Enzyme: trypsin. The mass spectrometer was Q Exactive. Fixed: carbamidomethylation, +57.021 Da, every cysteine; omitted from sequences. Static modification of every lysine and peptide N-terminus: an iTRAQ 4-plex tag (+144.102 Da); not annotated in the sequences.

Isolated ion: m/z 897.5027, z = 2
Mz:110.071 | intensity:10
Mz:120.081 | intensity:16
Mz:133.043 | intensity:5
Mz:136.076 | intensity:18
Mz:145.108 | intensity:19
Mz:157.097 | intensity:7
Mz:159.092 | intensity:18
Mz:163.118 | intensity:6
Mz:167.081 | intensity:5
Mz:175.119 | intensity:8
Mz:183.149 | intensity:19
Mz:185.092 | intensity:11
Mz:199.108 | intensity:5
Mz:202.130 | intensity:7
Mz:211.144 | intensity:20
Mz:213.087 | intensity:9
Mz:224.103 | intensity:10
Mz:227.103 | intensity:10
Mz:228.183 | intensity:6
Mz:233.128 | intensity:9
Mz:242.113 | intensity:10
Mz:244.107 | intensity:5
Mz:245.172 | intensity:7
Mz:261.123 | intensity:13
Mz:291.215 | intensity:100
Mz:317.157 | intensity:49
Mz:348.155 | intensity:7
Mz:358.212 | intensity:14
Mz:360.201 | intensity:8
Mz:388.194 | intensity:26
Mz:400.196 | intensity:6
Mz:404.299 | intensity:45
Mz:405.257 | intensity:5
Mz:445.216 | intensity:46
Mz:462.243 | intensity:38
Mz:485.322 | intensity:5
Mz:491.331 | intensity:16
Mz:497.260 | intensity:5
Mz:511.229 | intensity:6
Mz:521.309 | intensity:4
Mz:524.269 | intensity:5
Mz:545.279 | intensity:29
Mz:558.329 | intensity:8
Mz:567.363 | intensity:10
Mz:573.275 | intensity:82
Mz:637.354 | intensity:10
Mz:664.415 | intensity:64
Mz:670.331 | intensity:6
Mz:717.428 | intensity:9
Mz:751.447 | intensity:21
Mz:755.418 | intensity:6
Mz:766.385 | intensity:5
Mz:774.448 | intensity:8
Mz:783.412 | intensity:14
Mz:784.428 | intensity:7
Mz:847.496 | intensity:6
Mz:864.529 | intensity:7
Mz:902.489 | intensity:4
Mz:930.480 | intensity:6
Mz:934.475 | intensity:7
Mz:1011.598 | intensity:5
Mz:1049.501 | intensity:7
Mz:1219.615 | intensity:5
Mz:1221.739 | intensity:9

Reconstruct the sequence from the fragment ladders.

Precursor m/z 897.5027, charge 2+, neutral mass 1792.991 Da.

y ions in order from the C-terminus, measured from water plus a proton (19.018):
y1 291.215: +272.197 = K(+144.10)
y2 404.299: +113.084 = L/I
y3 567.363: +163.064 = Y
y4 664.415: +97.052 = P
y5 751.447: +87.032 = S
y6 864.529: +113.082 = L/I
y7 1011.598: +147.069 = F
y9 1221.739: +210.141 = a gap consistent with L/I + P
Beyond the last y ion, up to the whole peptide (MH+): 572.26 = unidentified residues

Take a proton (1.007) as the start and read the b series from the N-terminus:
b1 202.130: +201.123 = G with the terminal +144.10
b2 317.157: +115.027 = D
b3 388.194: +71.037 = A
b4 445.216: +57.022 = G
b5 573.275: +128.059 = Q
b6 670.331: +97.056 = P
b7 783.412: +113.081 = L/I
b8 930.480: +147.068 = F

The match is GDAGQPLFLSPYIK (calculated mass 1792.997 Da). Caveat: nothing in these steps tells L from I.

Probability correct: 99%
Ions assigned: 291.215 y1; 404.299 y2; 567.363 y3; 664.415 y4; 751.447 y5; 864.529 y6; 1011.598 y7; 1221.739 y9; 202.130 b1; 317.157 b2; 388.194 b3; 445.216 b4; 573.275 b5; 670.331 b6; 783.412 b7; 930.480 b8; 766.385 b7-NH3; 360.201 a3; 545.279 a5; 755.418 a7; 902.489 a8; 157.097 int SP-CO; 167.081 int SP-H2O; 183.149 int PL-CO; 185.092 int SP; 211.144 int PL; 233.128 int PY-CO; 261.123 int PY; 348.155 int SPY; 358.212 int PLF; 558.329 int PLFLS; 120.081 F immonium; 136.076 Y immonium; 145.108 tag ion